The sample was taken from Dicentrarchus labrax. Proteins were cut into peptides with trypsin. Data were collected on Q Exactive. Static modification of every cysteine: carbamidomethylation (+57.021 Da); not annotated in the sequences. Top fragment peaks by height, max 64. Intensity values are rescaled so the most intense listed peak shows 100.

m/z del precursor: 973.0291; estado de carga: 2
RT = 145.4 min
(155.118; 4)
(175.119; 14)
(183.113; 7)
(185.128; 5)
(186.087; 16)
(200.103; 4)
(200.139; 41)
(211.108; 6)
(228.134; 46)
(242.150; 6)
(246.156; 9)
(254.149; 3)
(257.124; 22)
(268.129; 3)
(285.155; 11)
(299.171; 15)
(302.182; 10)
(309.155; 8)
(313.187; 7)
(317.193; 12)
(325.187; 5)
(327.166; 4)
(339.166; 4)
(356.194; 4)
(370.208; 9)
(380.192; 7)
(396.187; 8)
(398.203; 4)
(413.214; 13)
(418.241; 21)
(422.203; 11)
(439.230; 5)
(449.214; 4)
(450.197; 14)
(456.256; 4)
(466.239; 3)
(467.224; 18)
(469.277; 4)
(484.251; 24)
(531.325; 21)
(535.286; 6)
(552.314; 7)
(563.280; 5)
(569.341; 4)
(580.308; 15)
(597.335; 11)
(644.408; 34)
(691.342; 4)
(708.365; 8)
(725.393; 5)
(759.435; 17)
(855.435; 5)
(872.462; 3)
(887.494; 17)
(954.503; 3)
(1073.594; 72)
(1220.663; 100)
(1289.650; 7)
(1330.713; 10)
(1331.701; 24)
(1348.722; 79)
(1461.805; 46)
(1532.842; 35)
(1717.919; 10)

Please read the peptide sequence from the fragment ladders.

The 2+ precursor at m/z 973.0291 corresponds to a neutral mass of 1944.044 Da.

y ladder (C-terminus first), start = water + proton (19.018):
y1 175.119: +156.101 = R
y2 246.156: +71.037 = A
y3 317.193: +71.037 = A
y4 418.241: +101.048 = T
y5 531.325: +113.084 = L/I
y6 644.408: +113.083 = L/I
y7 759.435: +115.027 = D
y8 887.494: +128.059 = Q
y10 1073.594: +186.100 = a gap (could be S + V, in either order)
y11 1220.663: +147.069 = F
y12 1348.722: +128.059 = Q
y13 1461.805: +113.083 = L/I
y14 1532.842: +71.037 = A
y16 1717.919: +185.077 = a gap (could be A + N, or G + Q, in either order)
From the final y ion to the whole peptide (MH+): 227.13 = a gap (could be A + R, or L/I + N, or Q + V, in either order)

Beginning at a proton (1.007), read the b ions from the N-terminus:
b2 228.134: +227.127 = a gap (could be A + R, or L/I + N, or Q + V, in either order)
b3 285.155: +57.021 = G
b4 413.214: +128.059 = Q
b5 484.251: +71.037 = A
b6 597.335: +113.084 = L/I
b7 725.393: +128.058 = Q
b8 872.462: +147.069 = F

These singly charged ions give only part of the sequence: {227.127}GQALQF{186.100}QDLLTAAR. Mass does not tell L from I, so L stands for either.

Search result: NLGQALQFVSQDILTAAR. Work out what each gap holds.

227.127 Da is NL, whose residues add up to 227.127.
186.100 Da is VS, whose residues add up to 186.100.
Its calculated mass is 1944.043 Da, and the precursor gives 1944.044.

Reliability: 0.99
Fragment ions: 1220.663: y11, 1348.722: y12, 1073.594: y10, 228.134: b2, 1461.805: y13, 200.139: a2, 1532.842: y14, 644.408: y6, 1331.701: y12-NH3, 484.251: b5, 257.124: int GQA, 531.325: y5, 418.241: y4, 467.224: b5-NH3, 759.435: y7, 887.494: y8, 186.087: int GQ, 299.171: int LGQ, 580.308: b6-NH3, 175.119: y1, 413.214: b4, 317.193: y3, 285.155: b3, 597.335: b6, 1717.919: y16, 1330.713: y12-H2O, 246.156: y2, 370.208: int LGQA, 396.187: b4-NH3, 708.365: b7-NH3, 313.187: int QAL, 211.108: b2-NH3, 242.150: int LQ, 725.393: b7, 855.435: b8-NH3, 185.128: int AL, 569.341: a6, 200.103: int QA, 456.256: a5, 268.129: b3-NH3, 954.503: b9-NH3, 466.239: b5-H2O, 872.462: b8